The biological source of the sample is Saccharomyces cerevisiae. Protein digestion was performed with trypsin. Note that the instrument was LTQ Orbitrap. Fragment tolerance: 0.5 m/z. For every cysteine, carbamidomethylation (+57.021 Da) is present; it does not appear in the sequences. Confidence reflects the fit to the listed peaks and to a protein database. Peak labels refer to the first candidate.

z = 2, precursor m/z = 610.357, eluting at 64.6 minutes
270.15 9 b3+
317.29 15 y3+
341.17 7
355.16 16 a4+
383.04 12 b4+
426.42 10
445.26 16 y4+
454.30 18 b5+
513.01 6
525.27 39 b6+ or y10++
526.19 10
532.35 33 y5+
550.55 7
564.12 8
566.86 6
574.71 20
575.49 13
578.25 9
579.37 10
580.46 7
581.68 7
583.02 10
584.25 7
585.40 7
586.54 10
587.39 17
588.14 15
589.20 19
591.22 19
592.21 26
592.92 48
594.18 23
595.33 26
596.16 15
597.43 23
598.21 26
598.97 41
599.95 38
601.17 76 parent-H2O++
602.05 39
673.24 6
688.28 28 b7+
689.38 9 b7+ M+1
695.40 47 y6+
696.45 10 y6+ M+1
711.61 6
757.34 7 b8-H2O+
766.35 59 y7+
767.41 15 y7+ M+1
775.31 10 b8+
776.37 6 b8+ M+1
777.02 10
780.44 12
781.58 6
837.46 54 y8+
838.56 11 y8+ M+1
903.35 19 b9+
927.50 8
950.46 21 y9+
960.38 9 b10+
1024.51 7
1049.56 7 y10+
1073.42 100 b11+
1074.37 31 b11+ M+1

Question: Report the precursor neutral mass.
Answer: Evaluating 2 × (m/z − 1.00728) gives 1218.699 Da.

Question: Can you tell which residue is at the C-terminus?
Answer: K, lysine.

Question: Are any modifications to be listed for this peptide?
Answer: Nope.

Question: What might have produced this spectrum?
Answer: VAVIAAYSQGIK - very strong

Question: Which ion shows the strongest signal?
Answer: Peak m/z 1073.42 -> b11+: the first 11 residues (VAVIAAYSQGI), charge 1+.

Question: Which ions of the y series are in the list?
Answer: y3, y4, y5, y6, y7, y8, y9 and y10.

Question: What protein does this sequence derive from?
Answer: General transcription and DNA repair factor IIH subunit TFB4 (TFB4, Q12004), residues 73 to 84.

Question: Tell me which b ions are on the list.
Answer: b3, b4, b5, b7, b8, b9, b10 and b11.